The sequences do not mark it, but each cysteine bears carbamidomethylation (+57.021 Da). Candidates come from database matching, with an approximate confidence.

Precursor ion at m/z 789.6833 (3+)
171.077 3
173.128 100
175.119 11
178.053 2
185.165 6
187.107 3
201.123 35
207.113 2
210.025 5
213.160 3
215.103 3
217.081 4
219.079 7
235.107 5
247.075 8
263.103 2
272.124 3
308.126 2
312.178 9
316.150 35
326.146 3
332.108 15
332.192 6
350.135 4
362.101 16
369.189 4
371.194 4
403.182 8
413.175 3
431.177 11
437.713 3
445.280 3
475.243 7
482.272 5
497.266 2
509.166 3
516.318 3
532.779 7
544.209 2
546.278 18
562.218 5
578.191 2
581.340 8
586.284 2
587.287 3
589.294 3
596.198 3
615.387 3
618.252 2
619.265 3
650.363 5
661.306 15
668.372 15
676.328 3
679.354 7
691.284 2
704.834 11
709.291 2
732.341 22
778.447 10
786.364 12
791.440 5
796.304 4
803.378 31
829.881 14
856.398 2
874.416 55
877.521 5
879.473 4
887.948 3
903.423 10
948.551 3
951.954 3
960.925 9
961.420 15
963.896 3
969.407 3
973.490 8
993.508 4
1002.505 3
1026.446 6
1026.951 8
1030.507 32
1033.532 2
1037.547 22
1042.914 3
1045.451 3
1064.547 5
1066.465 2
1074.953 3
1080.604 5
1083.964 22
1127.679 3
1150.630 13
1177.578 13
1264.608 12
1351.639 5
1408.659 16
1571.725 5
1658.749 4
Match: TVDMDFSYGSSFGVAAADAYHR
Confidence: confident, 99%
Mods: none
Error: +0.3 ppm
Matched intensity: 70%
Bonds covered: 20 of 21
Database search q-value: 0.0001
From protein: Glucose-6-phosphate 1-dehydrogenase (zwf, P73411)
Assigned peaks: 173.128 [a2], 874.416 [y8], 316.150 [b3], 201.123 [b2], 1030.507 [y10], 803.378 [y7], 732.341 [y6], 1083.964 [y20(2+)], 546.278 [y4], 1408.659 [y14], 362.101 [internal-DMD], 961.420 [y18(2+) M+1], 661.306 [y5], 829.881 [y16(2+)], 1177.578 [y11], 1264.608 [y12], 786.364 [y15(2+)], 704.834 [y14(2+)], 175.119 [y1], 903.423 [y17(2+)], 960.925 [y18(2+)], 312.178 [y2], 973.490 [y9], 1026.951 [y19(2+) M+1], 247.075 [internal-DM], 475.243 [y3], 219.079 [internal-DM-28], 1026.446 [y19(2+)], 562.218 [b5], 1351.639 [y13], 1571.725 [y15], 235.107 [internal-FS], 350.135 [internal-DFS], 1658.749 [y16], 437.713 [y8(2+)], 509.166 [internal-DMDF], 1074.953 [y20-18(2+)], 215.103 [internal-VD], 589.294 [y11(2+)], 676.328 [y13(2+)], 187.107 [internal-VD-28], 709.291 [b6], 263.103 [internal-DF], 544.209 [b5-18], 308.126 [internal-SYG], 207.113 [internal-FS-28]

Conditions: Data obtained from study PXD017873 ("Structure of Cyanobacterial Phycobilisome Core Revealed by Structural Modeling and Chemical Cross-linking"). organism=Synechocystis sp. PCC 6803 substr. GT-S. Sample conditions: treatment: BS3 chemical cross-linking. Protease for the digest: trypsin. What were the spectra measured on? Q Exactive HF.